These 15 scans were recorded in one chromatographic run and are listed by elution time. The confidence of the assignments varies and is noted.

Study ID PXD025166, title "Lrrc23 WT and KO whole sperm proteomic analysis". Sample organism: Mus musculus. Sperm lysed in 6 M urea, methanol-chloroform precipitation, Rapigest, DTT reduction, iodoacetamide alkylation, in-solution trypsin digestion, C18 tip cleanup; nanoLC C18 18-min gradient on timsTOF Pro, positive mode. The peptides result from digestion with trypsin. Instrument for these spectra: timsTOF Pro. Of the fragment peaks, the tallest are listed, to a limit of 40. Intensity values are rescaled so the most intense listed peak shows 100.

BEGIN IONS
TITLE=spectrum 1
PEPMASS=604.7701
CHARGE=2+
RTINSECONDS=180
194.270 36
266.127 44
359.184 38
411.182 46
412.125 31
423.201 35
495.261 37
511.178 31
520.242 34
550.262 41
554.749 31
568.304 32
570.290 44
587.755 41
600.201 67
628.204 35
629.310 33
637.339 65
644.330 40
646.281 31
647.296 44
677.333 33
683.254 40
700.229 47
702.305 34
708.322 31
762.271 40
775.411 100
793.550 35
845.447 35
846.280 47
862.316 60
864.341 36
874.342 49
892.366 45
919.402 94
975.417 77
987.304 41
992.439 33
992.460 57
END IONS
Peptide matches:
1. TDGC(cam)H(cam)AYLSK | 90%
Fragment annotation: 775.411 = y6, 975.417 = b8, 862.316 = b7, 992.460 = y8, 628.204 = b5

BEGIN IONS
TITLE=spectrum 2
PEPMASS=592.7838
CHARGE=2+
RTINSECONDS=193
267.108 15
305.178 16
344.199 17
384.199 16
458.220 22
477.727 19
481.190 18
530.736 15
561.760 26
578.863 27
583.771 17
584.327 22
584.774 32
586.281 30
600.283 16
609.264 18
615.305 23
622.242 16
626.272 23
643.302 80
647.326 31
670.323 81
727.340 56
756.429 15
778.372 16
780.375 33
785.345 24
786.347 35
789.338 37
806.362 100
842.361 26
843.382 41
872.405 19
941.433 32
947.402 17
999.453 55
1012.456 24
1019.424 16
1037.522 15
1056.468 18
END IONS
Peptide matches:
1. KDVDGAYM(cam)TK | 25%
2. KDVD(cam)GAYMTK | 15%
Fragment annotation (first sequence): 670.323 = y5, 727.340 = y6, 941.433 = y8, 586.281 = b6, 842.361 = y7, 458.220 = b4, 1056.468 = y9, 583.771 = precursor-H2O(2+)

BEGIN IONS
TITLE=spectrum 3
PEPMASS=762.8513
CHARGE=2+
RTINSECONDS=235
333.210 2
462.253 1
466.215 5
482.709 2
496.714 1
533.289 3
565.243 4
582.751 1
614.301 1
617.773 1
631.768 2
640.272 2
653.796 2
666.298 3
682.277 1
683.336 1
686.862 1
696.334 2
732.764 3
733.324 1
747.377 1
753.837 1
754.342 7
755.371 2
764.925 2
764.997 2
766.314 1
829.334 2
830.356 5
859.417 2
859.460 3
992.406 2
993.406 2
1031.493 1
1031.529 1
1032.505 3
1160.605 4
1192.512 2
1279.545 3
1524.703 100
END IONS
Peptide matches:
1. (cam)-ANNHATYYAESVK | 40%
2. ANNH(cam)ATYYAESVK | 20%
Fragment annotation (first sequence): 1524.703 = precursor, 754.342 = precursor-NH3(2+), 565.243 = b5, 1279.545 = b11, 666.298 = b6, 533.289 = y5, 640.272 = b11(2+), 631.768 = b11-NH3(2+), 859.417 = y7, 333.210 = y3, 992.406 = b8, 1192.512 = b10, 462.253 = y4, 496.714 = b8(2+), 1031.493 = y9

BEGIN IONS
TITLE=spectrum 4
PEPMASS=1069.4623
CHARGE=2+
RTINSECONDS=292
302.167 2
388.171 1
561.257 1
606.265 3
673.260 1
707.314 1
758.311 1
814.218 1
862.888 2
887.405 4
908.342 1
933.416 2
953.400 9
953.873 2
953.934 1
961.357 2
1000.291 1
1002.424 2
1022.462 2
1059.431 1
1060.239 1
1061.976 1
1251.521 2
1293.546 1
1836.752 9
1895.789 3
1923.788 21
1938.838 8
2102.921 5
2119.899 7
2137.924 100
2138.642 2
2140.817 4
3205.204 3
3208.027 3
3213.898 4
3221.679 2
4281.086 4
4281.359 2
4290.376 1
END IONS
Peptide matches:
1. (cam)-AAQSPQQHSSGDPTEEESPV | 30%
Fragment annotation: 2137.924 = precursor, 1923.788 = b18, 1836.752 = b17, 953.400 = b18-H2O(2+), 1938.838 = y18, 887.405 = y8, 1895.789 = a18, 1251.521 = b12, 1002.424 = y9, 953.873 = b18-NH3(2+), 302.167 = y3, 1059.431 = y10, 673.260 = int PTEEES

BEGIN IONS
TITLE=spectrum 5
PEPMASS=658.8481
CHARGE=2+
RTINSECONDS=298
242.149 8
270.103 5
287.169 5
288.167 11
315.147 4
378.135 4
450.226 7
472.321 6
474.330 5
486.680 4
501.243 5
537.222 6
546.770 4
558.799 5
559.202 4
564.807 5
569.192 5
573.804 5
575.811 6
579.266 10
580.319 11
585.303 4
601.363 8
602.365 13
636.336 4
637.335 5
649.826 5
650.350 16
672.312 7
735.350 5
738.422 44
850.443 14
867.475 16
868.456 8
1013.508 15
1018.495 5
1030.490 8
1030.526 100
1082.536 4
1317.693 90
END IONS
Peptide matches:
1. (cam)-TKYEHELALR | 50%
2. TK(cam)YEHELALR | 20%
Fragment annotation (first sequence): 1030.526 = y8, 738.422 = y6, 1013.508 = y8-NH3, 850.443 = y7-NH3, 579.266 = b4, 601.363 = y5, 450.226 = b3, 472.321 = y4, 287.169 = b2

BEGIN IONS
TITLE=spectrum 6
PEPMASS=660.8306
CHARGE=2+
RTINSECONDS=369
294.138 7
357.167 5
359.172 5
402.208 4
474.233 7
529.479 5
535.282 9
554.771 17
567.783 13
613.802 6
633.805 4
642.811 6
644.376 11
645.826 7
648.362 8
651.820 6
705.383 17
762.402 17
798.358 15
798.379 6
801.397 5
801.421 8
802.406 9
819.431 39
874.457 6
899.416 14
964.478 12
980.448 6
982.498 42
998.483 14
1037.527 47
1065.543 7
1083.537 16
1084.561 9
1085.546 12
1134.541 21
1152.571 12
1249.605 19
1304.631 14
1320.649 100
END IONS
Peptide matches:
1. APS(-h2o)TYGGGLSVSSR | 75%
2. APST(-h2o)YGGGLSVSSR | 15%
Fragment annotation (first sequence): 1320.649 = precursor, 982.498 = y10, 819.431 = y9, 1134.541 = y12-H2O, 1249.605 = y13, 762.402 = y8, 705.383 = y7, 1083.537 = y11, 567.783 = y12-H2O(2+), 964.478 = y10-H2O, 1152.571 = y12, 535.282 = y5, 802.406 = y9-NH3, 801.421 = y9-H2O, 648.362 = y6, 1065.543 = y11-H2O, 651.820 = precursor-H2O(2+)

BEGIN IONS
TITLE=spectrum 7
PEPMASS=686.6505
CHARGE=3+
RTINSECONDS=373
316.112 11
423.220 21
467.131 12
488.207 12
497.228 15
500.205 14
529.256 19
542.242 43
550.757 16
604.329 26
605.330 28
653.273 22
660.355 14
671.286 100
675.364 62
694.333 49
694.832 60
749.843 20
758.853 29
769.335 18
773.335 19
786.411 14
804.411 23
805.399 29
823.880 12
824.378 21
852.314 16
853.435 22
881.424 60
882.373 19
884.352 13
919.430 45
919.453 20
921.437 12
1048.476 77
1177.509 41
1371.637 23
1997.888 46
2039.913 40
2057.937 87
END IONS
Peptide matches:
1. T(-h2o)ETVEEPLEEDEAAKEEK | 10%
2. TET(-h2o)VEEPLEEDEAAKEEK | 10%
3. TETVE(-h2o)EPLEEDEAAKEEK | 5%
4. TE(-h2o)TVEEPLEEDEAAKEEK | 5%
Fragment annotation (first sequence): 671.286 = b6, 2057.937 = precursor, 1048.476 = y9, 675.364 = y6, 694.832 = y12(2+) M+1, 881.424 = b8, 694.333 = y12(2+), 919.430 = y8, 542.242 = b5, 1177.509 = y10, 758.853 = y13(2+), 604.329 = y5, 804.411 = y7, 653.273 = b6-H2O, 749.843 = y13-H2O(2+), 316.112 = int DEA

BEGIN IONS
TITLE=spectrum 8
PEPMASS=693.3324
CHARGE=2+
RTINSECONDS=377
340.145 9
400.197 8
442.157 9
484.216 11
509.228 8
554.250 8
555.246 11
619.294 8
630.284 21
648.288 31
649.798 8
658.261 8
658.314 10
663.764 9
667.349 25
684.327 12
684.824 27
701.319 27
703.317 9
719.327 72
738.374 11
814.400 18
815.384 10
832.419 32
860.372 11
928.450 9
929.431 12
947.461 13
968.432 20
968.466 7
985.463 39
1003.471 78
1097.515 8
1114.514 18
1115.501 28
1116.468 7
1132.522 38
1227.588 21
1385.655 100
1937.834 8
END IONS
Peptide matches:
1. AS(-h2o)LEGNLAETENR | 60%
2. ASLE(-h2o)GNLAETENR | 10%
Fragment annotation (first sequence): 1385.655 = precursor, 1003.471 = y9, 719.327 = y6, 985.463 = y9-H2O, 1132.522 = y10, 832.419 = y7, 648.288 = y5, 1115.501 = y10-NH3, 684.824 = precursor-NH3(2+), 701.319 = y6-H2O, 667.349 = b7, 630.284 = y5-H2O, 1227.588 = y11-H2O, 814.400 = y7-H2O, 1114.514 = y10-H2O, 684.327 = precursor-H2O(2+), 929.431 = y8-NH3, 738.374 = b8, 815.384 = y7-NH3, 928.450 = y8-H2O, 1097.515 = b11, 554.250 = b6, 400.197 = y3-H2O, 968.466 = b10

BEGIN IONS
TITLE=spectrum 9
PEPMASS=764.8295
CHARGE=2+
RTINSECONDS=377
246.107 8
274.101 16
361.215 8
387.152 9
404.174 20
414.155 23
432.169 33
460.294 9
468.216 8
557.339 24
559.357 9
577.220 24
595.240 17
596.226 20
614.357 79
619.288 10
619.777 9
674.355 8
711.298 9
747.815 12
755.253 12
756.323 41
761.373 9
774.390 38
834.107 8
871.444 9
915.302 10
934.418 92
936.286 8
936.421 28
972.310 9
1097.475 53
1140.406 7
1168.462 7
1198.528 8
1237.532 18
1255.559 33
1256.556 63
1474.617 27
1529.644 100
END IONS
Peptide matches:
1. (cam)-SEGTYC(cam)C(cam)GPVSVR | 55%
2. SE(cam)GTYC(cam)C(cam)GPVSVR | 15%
Fragment annotation (first sequence): 934.418 = y8, 614.357 = y6, 1097.475 = y9, 756.323 = precursor-NH3(2+), 774.390 = y7, 432.169 = b4, 1255.559 = y11, 577.220 = b5-H2O, 557.339 = y5, 414.155 = b4-H2O, 404.174 = a4, 1237.532 = y11-H2O, 595.240 = b5, 274.101 = b2, 755.253 = b6, 915.302 = b7, 972.310 = b8, 619.777 = y11-NH3(2+), 460.294 = y4, 246.107 = a2, 361.215 = y3, 1198.528 = y10

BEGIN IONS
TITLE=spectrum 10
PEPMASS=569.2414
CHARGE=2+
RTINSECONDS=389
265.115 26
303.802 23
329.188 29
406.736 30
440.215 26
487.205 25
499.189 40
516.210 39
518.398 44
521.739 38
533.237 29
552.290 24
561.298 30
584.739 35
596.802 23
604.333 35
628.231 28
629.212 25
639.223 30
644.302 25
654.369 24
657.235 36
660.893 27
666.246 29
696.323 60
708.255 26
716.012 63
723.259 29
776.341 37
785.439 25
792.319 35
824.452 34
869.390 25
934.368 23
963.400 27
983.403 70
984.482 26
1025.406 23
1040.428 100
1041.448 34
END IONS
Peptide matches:
1. PGDGDTNYNGK | 99%
Fragment annotation: 1040.428 = y10, 983.403 = y9, 696.323 = y6, 657.235 = b7, 934.368 = b9

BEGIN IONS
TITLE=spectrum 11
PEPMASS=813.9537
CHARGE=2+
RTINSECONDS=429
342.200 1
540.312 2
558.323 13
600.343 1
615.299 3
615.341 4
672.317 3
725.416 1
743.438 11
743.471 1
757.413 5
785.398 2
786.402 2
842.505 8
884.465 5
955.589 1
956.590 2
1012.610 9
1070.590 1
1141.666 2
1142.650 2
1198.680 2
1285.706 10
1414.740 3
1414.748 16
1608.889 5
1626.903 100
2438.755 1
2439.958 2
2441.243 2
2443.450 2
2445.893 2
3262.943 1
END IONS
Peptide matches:
1. LVESGEGLVK(cam)PGGSLK | 75%
Fragment annotation: 1626.903 = precursor, 1414.748 = y14, 558.323 = y6, 743.438 = y7, 1285.706 = y13, 1012.610 = y10, 842.505 = y8, 757.413 = y15(2+), 884.465 = b9, 672.317 = b7, 615.299 = b6, 1198.680 = y12, 540.312 = y6-H2O, 785.398 = b8, 956.590 = y9 M+1, 955.589 = y9, 342.200 = b3

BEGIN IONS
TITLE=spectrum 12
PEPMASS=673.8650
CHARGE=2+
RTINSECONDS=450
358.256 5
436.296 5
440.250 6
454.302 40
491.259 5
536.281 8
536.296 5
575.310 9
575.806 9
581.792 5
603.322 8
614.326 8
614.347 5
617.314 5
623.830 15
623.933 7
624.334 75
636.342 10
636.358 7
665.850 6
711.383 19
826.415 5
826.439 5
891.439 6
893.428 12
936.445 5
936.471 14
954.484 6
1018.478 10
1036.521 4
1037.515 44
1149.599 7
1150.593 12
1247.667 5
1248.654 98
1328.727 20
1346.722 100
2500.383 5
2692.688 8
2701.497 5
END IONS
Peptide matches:
1. VPITQN(-nh3)PC(cam)PPLK | 20%
2. VPITQ(-nh3)NPC(cam)PPLK | 20%
Fragment annotation (first sequence): 1346.722 = precursor, 624.334 = y11(2+), 1037.515 = y9, 454.302 = y4, 711.383 = y6, 936.471 = y8, 893.428 = b8, 1150.593 = y10, 636.342 = b6, 575.806 = y10(2+), 614.326 = y5, 436.296 = y4-H2O, 1247.667 = y11

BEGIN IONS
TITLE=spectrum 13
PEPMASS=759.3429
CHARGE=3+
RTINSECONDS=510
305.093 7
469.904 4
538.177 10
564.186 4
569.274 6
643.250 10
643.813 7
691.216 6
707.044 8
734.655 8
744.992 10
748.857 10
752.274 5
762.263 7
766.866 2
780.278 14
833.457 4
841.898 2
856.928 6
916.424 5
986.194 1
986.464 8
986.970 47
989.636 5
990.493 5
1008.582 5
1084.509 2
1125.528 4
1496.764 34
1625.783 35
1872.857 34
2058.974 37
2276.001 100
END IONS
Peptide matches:
1. (cam)-C(cam)SVC(cam)SEPIMPEPGRDETVR | 40%
Fragment annotation: 2058.974 = y18, 1625.783 = y14, 1496.764 = y13, 1872.857 = y16, 780.278 = b6, 986.464 = y17(2+), 643.813 = y11(2+), 305.093 = b2, 762.263 = b6-H2O, 856.928 = y15(2+), 752.274 = a6, 564.186 = b4

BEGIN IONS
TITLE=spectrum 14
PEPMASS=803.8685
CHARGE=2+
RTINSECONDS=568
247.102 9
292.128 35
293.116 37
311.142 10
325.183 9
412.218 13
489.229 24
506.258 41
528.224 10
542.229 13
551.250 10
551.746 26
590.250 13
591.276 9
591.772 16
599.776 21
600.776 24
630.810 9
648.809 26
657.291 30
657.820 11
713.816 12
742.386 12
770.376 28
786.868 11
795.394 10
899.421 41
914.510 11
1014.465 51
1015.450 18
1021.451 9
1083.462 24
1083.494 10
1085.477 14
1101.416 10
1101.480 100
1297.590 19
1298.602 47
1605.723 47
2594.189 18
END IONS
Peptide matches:
1. YLHENLEDSPVQY | 99%
Fragment annotation: 1101.480 = b9, 1014.465 = b8, 899.421 = b7, 506.258 = y4, 293.116 = y2-NH3, 292.128 = y2-H2O, 657.291 = b5, 770.376 = b6, 1083.462 = b9-H2O, 489.229 = y4-NH3, 599.776 = b10(2+), 1297.590 = b11, 412.218 = int SPVQ, 742.386 = a6, 713.816 = y12-NH3(2+), 551.250 = b9(2+), 325.183 = int PVQ

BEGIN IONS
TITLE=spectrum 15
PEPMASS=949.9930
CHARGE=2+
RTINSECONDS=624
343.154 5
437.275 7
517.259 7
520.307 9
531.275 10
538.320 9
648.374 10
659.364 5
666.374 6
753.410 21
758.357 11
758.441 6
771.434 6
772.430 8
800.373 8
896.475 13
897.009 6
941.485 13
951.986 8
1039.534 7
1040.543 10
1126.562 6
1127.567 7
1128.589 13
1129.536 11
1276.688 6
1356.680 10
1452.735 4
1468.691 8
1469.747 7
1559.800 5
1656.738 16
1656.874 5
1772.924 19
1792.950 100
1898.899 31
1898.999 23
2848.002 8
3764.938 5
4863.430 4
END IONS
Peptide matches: unassigned